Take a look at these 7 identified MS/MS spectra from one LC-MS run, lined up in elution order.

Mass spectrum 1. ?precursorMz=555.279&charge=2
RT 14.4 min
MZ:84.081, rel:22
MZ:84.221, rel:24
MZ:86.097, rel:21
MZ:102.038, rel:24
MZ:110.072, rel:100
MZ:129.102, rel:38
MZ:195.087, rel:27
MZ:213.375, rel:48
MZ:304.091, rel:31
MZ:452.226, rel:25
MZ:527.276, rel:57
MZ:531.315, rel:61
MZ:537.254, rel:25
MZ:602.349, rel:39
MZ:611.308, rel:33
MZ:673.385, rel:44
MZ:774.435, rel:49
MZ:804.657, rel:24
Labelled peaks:
- 531.32: y5
- 602.35: y6
- 673.39: y7
- 774.44: y8
- 129.10: y1-H2O
- 452.23: y9-H2O++
- 84.08: immonium K-NH3
Best match: TSM[+15.9949]TAAPTSVK
Certainty: very likely, 90%
Theoretical neutral mass: 1108.5434 Da | Cleavages seen: 4 of 10 | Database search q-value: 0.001

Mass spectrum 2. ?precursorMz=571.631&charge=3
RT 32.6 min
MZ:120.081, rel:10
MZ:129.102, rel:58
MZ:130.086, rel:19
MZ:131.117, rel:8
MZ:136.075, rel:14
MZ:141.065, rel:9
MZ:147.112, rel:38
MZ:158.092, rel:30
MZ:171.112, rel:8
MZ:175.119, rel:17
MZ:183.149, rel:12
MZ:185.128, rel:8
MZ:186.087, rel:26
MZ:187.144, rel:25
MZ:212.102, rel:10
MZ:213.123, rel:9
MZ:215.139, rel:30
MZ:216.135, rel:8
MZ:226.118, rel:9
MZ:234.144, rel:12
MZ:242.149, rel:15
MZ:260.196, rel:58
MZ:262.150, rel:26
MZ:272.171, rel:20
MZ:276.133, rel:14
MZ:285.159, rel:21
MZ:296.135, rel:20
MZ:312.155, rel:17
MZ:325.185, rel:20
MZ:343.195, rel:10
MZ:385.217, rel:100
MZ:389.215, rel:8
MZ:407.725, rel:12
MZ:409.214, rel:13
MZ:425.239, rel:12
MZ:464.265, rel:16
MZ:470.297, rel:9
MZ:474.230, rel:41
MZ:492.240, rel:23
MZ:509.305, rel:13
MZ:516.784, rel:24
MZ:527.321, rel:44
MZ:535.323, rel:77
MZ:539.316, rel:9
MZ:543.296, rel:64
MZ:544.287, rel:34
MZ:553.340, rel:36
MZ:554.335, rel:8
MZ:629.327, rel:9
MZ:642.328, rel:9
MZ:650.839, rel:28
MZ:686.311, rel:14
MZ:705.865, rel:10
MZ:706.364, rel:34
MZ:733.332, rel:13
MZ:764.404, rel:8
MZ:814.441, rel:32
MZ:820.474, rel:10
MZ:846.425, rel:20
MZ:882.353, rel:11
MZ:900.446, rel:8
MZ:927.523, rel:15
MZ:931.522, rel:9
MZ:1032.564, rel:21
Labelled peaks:
- 175.12: y1
- 272.17: y2
- 820.47: y7
- 1032.56: y9
- 516.78: y9++
- 650.84: y12++
- 764.40: y14++
- 186.09: b2
- 285.16: b3
- 642.33: y12-NH3++
- 705.87: y13-H2O++
- 706.36: y13-NH3++
- 158.09: a2
Best match: NAVQGPNPDHQGLLPR
Certainty: very likely, 90%
Theoretical neutral mass: 1711.8754 Da | Cleavages seen: 7 of 15 | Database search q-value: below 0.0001

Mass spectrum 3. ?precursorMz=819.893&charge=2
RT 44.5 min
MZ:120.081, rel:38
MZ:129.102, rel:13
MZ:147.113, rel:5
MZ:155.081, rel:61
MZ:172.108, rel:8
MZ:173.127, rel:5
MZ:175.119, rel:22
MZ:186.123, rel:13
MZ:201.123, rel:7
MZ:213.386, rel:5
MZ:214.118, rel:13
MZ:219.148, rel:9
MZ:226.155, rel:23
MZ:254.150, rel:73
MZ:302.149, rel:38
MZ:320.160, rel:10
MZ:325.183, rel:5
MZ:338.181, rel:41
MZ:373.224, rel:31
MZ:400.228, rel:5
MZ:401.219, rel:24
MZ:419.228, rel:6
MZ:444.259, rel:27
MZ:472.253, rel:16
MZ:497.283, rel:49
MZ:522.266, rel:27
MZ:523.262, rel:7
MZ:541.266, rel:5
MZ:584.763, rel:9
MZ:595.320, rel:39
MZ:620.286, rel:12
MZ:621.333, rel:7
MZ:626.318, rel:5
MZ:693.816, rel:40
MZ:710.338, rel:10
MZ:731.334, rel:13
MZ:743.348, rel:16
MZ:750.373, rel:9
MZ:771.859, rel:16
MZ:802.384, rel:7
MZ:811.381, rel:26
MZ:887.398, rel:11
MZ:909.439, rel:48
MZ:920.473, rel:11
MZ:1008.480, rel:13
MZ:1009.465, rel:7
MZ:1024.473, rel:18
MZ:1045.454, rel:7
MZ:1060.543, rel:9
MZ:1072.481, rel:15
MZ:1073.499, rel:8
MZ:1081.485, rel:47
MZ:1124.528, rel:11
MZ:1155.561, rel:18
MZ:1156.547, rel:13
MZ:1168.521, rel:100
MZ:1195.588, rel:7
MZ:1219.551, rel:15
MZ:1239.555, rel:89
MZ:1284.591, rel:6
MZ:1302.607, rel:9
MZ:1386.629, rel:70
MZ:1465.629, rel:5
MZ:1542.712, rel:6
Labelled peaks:
- 175.12: y1
- 338.18: y2
- 522.27: y4
- 621.33: y5
- 750.37: y6
- 920.47: y8
- 1124.53: y10
- 214.12: b2
- 1060.54: y10-CH4SO
- 186.12: a2
- 811.38: precursor-NH3++
Best match: NVTEAGM[+15.9949]GLEVPSYR
Certainty: very likely, 90%
Theoretical neutral mass: 1637.7719 Da | Cleavages seen: 8 of 14 | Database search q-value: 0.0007
Further peaks fit a co-eluting peptide: ATFVFGQM[+15.9949]NEPPGAR, charge 2, m/z 819.39; its peaks: b3 320.16, y4 400.23, b4 419.23, y5 497.28, y8 887.40, y10 1072.48, y11 1219.55

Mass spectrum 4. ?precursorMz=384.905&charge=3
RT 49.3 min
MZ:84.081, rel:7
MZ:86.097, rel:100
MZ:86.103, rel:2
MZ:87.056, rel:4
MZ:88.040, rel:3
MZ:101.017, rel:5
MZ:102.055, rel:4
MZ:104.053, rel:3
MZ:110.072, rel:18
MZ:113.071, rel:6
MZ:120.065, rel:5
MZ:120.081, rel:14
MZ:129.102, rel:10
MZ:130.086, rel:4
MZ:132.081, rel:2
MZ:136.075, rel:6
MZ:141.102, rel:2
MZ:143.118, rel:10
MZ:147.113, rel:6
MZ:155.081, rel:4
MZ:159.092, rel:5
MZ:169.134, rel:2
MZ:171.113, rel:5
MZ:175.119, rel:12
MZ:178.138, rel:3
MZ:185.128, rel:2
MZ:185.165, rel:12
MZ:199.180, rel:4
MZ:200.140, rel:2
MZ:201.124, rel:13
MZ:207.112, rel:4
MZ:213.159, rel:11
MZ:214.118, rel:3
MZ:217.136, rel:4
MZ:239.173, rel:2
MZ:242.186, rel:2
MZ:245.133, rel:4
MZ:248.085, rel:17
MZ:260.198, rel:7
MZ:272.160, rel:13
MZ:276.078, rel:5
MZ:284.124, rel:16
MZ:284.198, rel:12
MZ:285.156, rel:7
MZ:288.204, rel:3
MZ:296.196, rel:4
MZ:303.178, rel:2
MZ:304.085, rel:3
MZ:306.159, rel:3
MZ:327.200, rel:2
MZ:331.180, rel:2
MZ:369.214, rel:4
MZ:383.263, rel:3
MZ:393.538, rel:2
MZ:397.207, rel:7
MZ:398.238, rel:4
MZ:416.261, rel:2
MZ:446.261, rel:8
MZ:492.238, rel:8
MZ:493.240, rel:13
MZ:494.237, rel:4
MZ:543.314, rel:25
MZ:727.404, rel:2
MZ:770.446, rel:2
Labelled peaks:
- 147.11: y1
- 260.20: y2
- 446.26: y4
- 543.31: y5
- 272.16: y5++
- 770.45: y7
- 213.16: b2
- 284.20: b3
- 383.26: b4
- 129.10: y1-H2O
- 130.09: y1-NH3
- 242.19: y2-H2O
- 185.17: a2
- 143.12: int. AV-CO
- 155.08: int. PG
- 171.11: int. AV
- 185.13: int. IA
- 214.12: int. VN
- 284.12: int. PGE
- 285.16: int. AVN
- 327.20: int. VNL
- 397.21: int. LPGE
- 398.24: int. IAVN
- 84.08: immonium K-NH3
- 86.10: immonium L/I
- 87.06: immonium N
- 102.06: immonium E
Best match: VIAVNLPGEIK
Certainty: near certain, 99%
Theoretical neutral mass: 1151.6914 Da | Cleavages seen: 7 of 10 | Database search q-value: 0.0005

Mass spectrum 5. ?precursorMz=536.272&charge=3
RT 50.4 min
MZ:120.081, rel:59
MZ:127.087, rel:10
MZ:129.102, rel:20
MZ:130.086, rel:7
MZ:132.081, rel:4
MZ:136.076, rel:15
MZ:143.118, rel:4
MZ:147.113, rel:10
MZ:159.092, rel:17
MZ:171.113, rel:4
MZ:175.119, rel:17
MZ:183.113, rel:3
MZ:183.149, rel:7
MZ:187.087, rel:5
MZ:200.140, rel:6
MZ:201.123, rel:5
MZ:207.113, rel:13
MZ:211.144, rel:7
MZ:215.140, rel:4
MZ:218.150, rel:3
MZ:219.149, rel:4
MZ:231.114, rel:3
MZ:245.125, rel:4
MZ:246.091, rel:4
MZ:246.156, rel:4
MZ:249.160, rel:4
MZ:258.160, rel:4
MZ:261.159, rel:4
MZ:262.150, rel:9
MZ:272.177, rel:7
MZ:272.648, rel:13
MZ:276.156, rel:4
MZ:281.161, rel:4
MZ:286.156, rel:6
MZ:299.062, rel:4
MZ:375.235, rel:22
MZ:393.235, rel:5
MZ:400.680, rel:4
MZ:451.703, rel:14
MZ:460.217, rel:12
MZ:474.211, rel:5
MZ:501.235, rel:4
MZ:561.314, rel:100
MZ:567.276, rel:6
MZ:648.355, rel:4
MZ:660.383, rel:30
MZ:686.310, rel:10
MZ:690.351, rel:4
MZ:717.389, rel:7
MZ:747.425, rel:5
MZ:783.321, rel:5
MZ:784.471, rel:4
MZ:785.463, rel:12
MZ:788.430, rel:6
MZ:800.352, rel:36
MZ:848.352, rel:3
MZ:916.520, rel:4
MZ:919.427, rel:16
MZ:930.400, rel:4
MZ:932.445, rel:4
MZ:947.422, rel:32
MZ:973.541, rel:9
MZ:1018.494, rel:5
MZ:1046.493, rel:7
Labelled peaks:
- 175.12: y1
- 262.15: y2
- 375.24: y3
- 561.31: y4
- 281.16: y4++
- 660.38: y5
- 686.31: b6
- 800.35: b7
- 400.68: b7++
- 947.42: b8
- 474.21: b8++
- 1046.49: b9
- 245.13: y2-NH3
- 272.65: y4-NH3++
- 783.32: b7-NH3
- 930.40: b8-NH3
- 129.10: a2
- 919.43: a8
- 1018.49: a9
- 183.11: int. IS-H2O
- 201.12: int. IS
- 258.16: int. VW-CO
- 286.16: int. VW
- 120.08: immonium F
- 159.09: immonium W
Best match: VGREEDNFVWISR
Certainty: near certain, 99%
Theoretical neutral mass: 1605.7900 Da | Cleavages seen: 7 of 12 | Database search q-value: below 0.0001

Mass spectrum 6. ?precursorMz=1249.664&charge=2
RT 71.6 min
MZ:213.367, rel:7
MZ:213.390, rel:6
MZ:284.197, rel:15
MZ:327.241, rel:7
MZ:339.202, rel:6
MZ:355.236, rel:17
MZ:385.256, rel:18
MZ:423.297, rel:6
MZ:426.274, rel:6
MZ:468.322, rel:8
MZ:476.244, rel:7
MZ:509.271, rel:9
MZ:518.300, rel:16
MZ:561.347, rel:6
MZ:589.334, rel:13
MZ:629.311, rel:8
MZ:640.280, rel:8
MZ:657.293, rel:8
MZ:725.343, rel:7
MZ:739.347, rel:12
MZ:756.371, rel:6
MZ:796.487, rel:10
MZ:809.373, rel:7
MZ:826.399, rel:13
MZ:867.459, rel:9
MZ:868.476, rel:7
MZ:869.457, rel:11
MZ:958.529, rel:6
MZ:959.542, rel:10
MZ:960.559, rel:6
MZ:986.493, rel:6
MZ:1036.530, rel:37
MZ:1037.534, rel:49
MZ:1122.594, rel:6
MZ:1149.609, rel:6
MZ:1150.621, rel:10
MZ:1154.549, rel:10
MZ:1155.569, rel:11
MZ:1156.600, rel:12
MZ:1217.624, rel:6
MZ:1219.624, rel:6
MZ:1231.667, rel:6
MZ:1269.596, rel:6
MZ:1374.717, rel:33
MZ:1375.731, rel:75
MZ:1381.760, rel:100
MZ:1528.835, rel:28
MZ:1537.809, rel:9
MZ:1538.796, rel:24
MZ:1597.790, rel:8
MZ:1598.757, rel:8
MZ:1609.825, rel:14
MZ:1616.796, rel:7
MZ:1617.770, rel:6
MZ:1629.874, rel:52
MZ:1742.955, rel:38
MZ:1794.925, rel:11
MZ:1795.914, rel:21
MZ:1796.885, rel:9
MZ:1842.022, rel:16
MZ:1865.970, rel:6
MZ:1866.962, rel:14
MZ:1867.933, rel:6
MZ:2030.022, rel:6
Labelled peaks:
- 385.26: y3
- 796.49: y6
- 1381.76: y12
- 1528.84: y13
- 1629.87: y14
- 1742.96: y15
- 1842.02: y16
- 657.29: b6
- 756.37: b7
- 869.46: b8
- 640.28: b6-NH3
- 739.35: b7-NH3
Best match: ALNDGWVITFPQGTTTPWKPLR
Certainty: very likely, 90%
Theoretical neutral mass: 2497.3118 Da | Cleavages seen: 7 of 21 | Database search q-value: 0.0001

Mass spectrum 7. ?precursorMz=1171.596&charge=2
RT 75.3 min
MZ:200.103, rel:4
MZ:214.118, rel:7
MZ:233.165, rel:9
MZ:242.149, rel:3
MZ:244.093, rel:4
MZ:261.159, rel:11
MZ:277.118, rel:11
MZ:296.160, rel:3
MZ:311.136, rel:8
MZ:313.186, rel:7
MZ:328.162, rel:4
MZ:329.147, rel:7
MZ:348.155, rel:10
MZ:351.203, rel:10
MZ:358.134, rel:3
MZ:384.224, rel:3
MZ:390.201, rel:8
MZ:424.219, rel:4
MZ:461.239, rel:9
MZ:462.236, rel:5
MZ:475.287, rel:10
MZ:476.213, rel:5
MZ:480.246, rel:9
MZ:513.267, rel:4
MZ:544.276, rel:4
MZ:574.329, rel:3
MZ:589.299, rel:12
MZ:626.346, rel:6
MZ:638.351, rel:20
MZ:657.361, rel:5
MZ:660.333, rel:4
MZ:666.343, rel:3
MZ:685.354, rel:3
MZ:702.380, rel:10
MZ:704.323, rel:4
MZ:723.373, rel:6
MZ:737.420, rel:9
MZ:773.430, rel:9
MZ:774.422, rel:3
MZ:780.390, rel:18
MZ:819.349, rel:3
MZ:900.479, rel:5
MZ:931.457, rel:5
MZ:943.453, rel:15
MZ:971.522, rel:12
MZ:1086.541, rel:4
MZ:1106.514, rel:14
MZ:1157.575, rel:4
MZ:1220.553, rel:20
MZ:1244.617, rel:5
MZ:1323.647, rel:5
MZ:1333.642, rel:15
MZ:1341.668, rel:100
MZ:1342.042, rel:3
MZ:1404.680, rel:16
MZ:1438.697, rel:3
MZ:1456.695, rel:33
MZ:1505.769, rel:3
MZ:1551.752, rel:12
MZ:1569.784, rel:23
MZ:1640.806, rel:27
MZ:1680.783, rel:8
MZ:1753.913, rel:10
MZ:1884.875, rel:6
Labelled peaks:
- 475.29: y5
- 638.35: y6
- 737.42: y7
- 900.48: y8
- 971.52: y9
- 1086.54: y10
- 1157.58: y11
- 1244.62: y12
- 1341.67: y13
- 1456.70: y14
- 1569.78: y15
- 1640.81: y16
- 1753.91: y17
- 261.16: b2
- 390.20: b3
- 461.24: b4
- 589.30: b5
- 702.38: b6
- 773.43: b7
- 1323.65: y13-H2O
- 1438.70: y14-H2O
- 1551.75: y15-H2O
- 685.35: b6-NH3
- 233.17: a2
- 200.10: int. AQ
- 242.15: int. QL
- 277.12: int. FE
- 311.14: int. EAQ-H2O
- 313.19: int. AQL
- 329.15: int. EAQ
- 348.16: int. FEA
- 384.22: int. AQLA
- 476.21: int. FEAQ
Best match: LFEAQLALDPSADAYVYGGTLK
Certainty: near certain, 99%
Theoretical neutral mass: 2341.1842 Da | Cleavages seen: 16 of 21 | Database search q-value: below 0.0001
Further peaks fit a co-eluting peptide: VNNEGFEFALNYYGGSVEGFK, charge 2, m/z 1171.05; its peaks: b2 214.12, b3 328.16, y3 351.20, y4 480.25, y6 666.34, y8 780.39, y9 943.45, y10 1106.51, y11 1220.55, y12 1333.64, y13 1404.68, y15 1680.78, y17 1884.88

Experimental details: The material is from Maribacter sp. MAR_2009_72. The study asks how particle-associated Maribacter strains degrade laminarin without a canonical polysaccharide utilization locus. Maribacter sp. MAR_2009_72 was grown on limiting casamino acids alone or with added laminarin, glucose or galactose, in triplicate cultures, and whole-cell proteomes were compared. Sample details: strain: MAR_2009_72 (DSM 29384); material: cells; medium: HaHa_100V with 0.3 g/L casamino acids; treatment: galactose; dose: 2 g/L; time: harvest at OD600 0.25. The enzyme used for digestion was trypsin. Acquired on Q Exactive HF with HCD.